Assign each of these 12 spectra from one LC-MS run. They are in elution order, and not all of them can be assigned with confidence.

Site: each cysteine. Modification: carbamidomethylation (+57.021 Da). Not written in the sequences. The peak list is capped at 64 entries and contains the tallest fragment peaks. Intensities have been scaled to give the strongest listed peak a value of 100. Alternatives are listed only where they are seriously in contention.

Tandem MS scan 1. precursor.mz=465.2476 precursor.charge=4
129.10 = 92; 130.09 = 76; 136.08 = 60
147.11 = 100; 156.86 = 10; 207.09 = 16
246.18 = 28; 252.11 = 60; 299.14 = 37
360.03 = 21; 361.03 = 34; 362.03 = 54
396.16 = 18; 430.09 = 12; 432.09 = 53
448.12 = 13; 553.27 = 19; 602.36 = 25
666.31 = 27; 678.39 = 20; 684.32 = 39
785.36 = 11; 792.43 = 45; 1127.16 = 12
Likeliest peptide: unidentified
Precursor neutral mass: 1856.961 Da

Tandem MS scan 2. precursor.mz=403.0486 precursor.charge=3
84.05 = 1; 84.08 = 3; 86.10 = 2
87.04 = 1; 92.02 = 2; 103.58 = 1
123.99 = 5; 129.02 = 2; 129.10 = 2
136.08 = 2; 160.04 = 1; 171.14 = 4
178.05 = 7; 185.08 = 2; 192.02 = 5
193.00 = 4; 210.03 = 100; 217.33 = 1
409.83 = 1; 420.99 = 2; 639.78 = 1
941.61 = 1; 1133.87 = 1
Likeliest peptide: no confident match
Precursor neutral mass: 1206.124 Da

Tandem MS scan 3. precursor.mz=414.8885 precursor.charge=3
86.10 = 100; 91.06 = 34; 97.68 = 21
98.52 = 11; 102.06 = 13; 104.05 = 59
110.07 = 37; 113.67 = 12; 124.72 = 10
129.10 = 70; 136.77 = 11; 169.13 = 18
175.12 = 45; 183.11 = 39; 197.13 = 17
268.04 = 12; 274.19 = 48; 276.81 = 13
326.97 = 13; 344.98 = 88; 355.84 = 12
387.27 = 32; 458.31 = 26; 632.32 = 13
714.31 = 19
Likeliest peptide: no reliable match
Precursor neutral mass: 1241.644 Da

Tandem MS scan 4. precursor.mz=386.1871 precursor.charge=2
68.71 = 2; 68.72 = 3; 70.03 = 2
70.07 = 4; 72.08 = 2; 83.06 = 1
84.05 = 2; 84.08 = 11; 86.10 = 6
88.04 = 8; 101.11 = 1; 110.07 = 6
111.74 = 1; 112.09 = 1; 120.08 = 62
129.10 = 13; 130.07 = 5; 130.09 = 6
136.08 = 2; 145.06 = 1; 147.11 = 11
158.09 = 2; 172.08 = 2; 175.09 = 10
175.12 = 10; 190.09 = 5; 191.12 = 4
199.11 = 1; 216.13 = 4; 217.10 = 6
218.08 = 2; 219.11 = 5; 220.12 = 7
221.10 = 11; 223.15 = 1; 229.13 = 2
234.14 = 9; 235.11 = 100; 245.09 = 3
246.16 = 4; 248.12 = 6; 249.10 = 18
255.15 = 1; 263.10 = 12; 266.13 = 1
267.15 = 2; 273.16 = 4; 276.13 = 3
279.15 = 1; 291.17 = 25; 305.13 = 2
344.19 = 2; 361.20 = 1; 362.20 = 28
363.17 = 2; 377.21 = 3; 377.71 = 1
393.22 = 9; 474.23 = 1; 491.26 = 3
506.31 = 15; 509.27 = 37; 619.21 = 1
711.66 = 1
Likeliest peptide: DFFAGSK, probability 90%
Organism: Leishmania tarentolae | Precursor neutral mass: 770.360 Da
Fragment ions:
84.08  imm(K-NH3)
88.04  a1
101.11  imm(K)
120.08  imm(F)
129.10  y1-H2O
130.09  y1-NH3
145.06  int. GS
147.11  y1
191.12  int. FA-CO
216.13  y2-H2O
219.11  int. FA
234.14  y2
235.11  a2
245.09  b2-H2O
263.10  b2
273.16  y3-H2O
276.13  int. FAG
291.17  y3
344.19  y4-H2O
362.20  y4
363.17  int. FAGS
491.26  y5-H2O
509.27  y5

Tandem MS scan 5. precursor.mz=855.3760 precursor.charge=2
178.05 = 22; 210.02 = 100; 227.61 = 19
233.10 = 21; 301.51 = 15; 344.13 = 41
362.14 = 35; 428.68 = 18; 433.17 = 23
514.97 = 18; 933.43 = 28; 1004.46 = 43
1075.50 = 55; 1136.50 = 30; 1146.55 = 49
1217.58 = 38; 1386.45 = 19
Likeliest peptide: MTEMAAAAADAERDEK, probability 90%
Organism: Leishmania tarentolae | Precursor neutral mass: 1708.737 Da
Fragment ions:
233.10  b2
344.13  b3-H2O
362.14  b3
433.17  int. TEMA
933.43  y8
1004.46  y9
1075.50  y10
1146.55  y11
1217.58  y12

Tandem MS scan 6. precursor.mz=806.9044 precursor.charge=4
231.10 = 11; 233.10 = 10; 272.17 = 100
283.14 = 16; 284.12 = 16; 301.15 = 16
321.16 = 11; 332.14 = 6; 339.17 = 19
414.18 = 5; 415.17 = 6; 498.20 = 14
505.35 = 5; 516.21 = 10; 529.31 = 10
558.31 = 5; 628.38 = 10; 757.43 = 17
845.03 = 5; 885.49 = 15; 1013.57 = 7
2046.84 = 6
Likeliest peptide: QATMTETPTWHRPLQCSSVKQEVKEPR, probability 90%
Organism: Leishmania tarentolae | Precursor neutral mass: 3223.588 Da
Fragment ions:
231.10  int. TE
233.10  int. TM
272.17  y2
283.14  b3-H2O
284.12  b3-NH3
301.15  b3
332.14  int. TET
414.18  b4-H2O
415.17  b4-NH3
516.21  b5-NH3
529.31  y4
628.38  y5
757.43  y6
885.49  y7
1013.57  y8

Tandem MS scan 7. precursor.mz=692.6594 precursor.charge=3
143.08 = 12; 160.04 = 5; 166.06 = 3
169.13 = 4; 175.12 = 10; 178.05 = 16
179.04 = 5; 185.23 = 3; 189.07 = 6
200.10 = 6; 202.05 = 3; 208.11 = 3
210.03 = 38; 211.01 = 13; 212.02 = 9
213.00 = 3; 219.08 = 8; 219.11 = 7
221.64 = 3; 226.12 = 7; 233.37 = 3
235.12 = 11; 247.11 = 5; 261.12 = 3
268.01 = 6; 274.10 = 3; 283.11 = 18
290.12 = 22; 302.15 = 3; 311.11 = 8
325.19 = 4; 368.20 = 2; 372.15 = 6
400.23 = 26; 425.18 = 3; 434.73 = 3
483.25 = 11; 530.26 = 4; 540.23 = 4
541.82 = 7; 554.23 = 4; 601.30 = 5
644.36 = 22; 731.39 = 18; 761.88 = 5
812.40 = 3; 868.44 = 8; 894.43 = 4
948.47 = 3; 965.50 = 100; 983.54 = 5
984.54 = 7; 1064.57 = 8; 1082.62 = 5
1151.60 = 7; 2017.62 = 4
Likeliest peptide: AAM(+15.99)YTGDAQSVPHSPLQMR, probability 99%
Organism: Leishmania tarentolae | Precursor neutral mass: 2074.956 Da
Fragment ions:
143.08  b2
175.12  y1
200.10  int. AQ
219.08  int. AM(+15.99)
226.12  b3-CH4SO
235.12  int. PH
274.10  int. TGD
283.11  int. M(+15.99)Y-CO
290.12  b3
311.11  int. M(+15.99)Y
372.15  int. GDAQ
434.73  y7++
483.25  y8++
554.23  b5
644.36  y5
731.39  y6
761.88  y14++
812.40  y15++
868.44  y7
948.47  y8-NH3
965.50  y8
1064.57  y9
1151.60  y10

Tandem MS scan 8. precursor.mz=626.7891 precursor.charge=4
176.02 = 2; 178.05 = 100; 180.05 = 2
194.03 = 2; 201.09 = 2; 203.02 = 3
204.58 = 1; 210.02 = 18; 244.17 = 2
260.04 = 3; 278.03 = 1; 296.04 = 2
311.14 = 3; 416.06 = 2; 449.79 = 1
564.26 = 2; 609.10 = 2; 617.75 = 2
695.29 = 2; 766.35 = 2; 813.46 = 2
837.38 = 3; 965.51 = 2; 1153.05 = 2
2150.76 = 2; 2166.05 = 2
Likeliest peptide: MREFMAAEGIM(+15.99)SEDQLNKMEK, probability 30%; or MREFMAAEGIMSEDQLNKM(+15.99)EK, probability 30%
Precursor neutral mass: 2503.127 Da
Fragment ions (top candidate):
564.26  b4
695.29  b5
766.35  b6
837.38  b7

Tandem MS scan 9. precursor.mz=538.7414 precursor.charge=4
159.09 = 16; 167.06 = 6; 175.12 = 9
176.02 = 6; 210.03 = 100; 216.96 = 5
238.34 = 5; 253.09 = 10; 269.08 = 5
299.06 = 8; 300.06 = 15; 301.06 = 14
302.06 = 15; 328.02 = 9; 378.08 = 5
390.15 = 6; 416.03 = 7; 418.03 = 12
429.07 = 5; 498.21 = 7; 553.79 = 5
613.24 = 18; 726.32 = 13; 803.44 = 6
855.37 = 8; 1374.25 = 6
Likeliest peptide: DHCMAGKGPIVMELDCYR, probability 90%
Organism: Leishmania tarentolae | Precursor neutral mass: 2150.936 Da
Fragment ions:
175.12  y1
253.09  b2
498.21  y3
613.24  y4
726.32  y5
855.37  y6

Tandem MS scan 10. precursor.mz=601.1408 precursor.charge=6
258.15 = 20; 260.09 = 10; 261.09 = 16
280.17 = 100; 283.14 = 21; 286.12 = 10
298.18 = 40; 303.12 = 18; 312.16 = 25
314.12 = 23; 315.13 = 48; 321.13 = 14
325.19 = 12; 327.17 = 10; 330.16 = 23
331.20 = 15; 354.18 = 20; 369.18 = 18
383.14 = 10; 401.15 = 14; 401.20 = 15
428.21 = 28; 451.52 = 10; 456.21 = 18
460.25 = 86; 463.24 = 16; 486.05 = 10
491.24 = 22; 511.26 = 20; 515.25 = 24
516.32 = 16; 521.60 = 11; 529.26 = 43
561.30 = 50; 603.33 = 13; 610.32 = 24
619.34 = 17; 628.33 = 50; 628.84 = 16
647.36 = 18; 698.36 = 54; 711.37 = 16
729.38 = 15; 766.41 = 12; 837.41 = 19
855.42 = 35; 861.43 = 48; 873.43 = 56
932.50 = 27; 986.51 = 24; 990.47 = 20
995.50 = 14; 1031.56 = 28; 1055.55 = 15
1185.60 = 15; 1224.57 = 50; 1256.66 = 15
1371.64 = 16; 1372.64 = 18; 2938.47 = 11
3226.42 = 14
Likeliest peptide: no reliable match
Precursor neutral mass: 3600.801 Da

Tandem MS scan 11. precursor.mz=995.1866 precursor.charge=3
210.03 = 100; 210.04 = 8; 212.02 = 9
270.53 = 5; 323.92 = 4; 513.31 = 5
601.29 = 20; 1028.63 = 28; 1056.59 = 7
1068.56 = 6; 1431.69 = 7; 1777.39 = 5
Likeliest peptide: IRSEDLPPPSLNAERHDLGLEMQLPR, probability 60%
Precursor neutral mass: 2982.538 Da
Fragment ions:
513.31  y4
601.29  b5
1056.59  y9

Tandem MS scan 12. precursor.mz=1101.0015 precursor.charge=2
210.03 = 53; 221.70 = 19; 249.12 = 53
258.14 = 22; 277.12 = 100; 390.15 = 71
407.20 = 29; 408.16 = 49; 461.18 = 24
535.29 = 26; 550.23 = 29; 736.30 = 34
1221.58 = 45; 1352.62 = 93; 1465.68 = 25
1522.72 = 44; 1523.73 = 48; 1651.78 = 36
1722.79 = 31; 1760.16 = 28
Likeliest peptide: EFMAAEGIMSEDQLNKMEK, probability 99%
Organism: Leishmania tarentolae | Precursor neutral mass: 2199.988 Da
Fragment ions:
249.12  a2
258.14  y2-H2O
277.12  b2
390.15  b3-H2O
407.20  y3
408.16  b3
461.18  b4-H2O
535.29  y4
550.23  b5
736.30  b7
1221.58  y10
1352.62  y11
1465.68  y12
1522.72  y13
1523.73  y13 13C
1651.78  y14
1722.79  y15

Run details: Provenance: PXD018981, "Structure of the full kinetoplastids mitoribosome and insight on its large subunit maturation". The study's record names Leishmania tarentolae and Trypanosoma cruzi cruzi. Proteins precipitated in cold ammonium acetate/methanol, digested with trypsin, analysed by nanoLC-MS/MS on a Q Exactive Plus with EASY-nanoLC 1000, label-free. Proteins were cut into peptides with trypsin.